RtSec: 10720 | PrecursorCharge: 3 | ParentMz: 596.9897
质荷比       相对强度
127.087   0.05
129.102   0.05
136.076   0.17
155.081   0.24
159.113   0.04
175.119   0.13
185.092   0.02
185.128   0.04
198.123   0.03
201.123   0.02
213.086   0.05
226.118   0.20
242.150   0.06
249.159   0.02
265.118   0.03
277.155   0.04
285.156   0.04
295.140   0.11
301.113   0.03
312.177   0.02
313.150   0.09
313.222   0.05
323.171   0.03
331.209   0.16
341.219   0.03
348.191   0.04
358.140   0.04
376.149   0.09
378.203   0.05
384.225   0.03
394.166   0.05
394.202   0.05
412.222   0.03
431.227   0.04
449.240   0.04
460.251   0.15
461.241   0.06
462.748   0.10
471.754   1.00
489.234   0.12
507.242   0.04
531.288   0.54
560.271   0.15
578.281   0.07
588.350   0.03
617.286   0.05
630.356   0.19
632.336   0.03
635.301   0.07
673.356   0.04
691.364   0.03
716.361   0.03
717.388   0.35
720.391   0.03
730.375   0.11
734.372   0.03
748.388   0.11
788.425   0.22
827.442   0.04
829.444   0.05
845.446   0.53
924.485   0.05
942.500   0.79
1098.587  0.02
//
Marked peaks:
y1 +R	175.119
y3 +GV	331.209
y4 +E	460.251
y5 +A	531.288
y6 +V	630.356
y7 +S	717.388
y8 +A	788.425
y9 +G	845.446
y10 +P	942.500
y10(2+)	471.754
y12 +GV	1098.587
b4	507.242
b5 +A	578.281
b6 +L	691.364
b7 +G	748.388
y9-H2O	827.442
y10-H2O	924.485
y10-H2O(2+)	462.748
b2-H2O	213.086
b3-H2O	376.149
b4-H2O	489.234
b5-H2O	560.271
b6-H2O	673.356
b7-H2O	730.375
b8-H2O	829.444
a7	720.391
PG-CO internal	127.087
PG internal	155.081
LA internal	185.128
PGA internal	226.118
ALG internal	242.150
YL-CO internal	249.159
TY internal	265.118
YL internal	277.155
PGAS internal	313.150
ALGV internal	341.219
YLA internal	348.191
TYL internal	378.203
PGASV internal	412.222
TYLA internal	449.240
Imm-Y	136.076
Proposed sequence: ETYLALGVPGASVAEGVR
Match probability: 0.99
Not ruled out: -
Mods: none | Formula: C79H129N21O26 | Theoretical neutral mass: 1787.9418 Da | Error: +3.1 ppm | Backbone bonds with an ion: 13 of 17 | Order taken from the database: E1-L4, G16-V17

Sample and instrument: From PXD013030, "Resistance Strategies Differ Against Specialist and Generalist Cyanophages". Recorded for this sample: organism: Synechococcus; treatment: cyanophage infection. Proteolytic enzyme: trypsin. The instrument in this experiment was Q Exactive; ions were fragmented by HCD.